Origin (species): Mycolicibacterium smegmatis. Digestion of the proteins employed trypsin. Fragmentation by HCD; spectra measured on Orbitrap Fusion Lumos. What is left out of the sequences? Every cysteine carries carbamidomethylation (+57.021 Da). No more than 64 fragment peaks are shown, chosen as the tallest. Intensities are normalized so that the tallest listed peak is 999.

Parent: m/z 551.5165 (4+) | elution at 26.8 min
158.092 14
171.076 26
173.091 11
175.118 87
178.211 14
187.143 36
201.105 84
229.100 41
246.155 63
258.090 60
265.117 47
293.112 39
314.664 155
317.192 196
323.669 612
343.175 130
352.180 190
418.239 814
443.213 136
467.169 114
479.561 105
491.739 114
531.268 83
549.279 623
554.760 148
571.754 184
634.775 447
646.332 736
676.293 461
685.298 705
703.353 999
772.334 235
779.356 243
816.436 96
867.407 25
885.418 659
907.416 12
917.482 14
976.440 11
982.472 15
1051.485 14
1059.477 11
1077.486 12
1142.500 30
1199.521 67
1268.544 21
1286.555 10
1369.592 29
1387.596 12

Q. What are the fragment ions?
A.
175.118: y1 +R
246.155: y2 +A
317.192: y3 +A
418.239: y4 +T
549.279: y5 +M
646.332: y6 +P
323.669: y6++
703.353: y7 +G
352.180: y7++
816.436: y8 +I
917.482: y9 +T
531.268: y11++ +GS
293.112: b2 +YE
772.334: b6
885.418: b7 +L
443.213: b7++
982.472: b8 +P
491.739: b8++
1142.500: b9 +C
571.754: b9++
1199.521: b10 +G
1286.555: b11 +S
1387.596: b12 +T
779.356: b14++ +IG
158.092: y1-NH3
314.664: y6-H2O++
343.175: y7-H2O++
867.407: b7-H2O
1268.544: b11-H2O
634.775: b11-H2O++
1369.592: b12-H2O
685.298: b12-H2O++
265.117: a2
173.091: internal-TA
201.105: internal-PM-CO
229.100: internal-PM
258.090: internal-PC

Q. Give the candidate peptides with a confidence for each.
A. YEHRADLPCGSTIGPMTAAR
Match confidence: 99%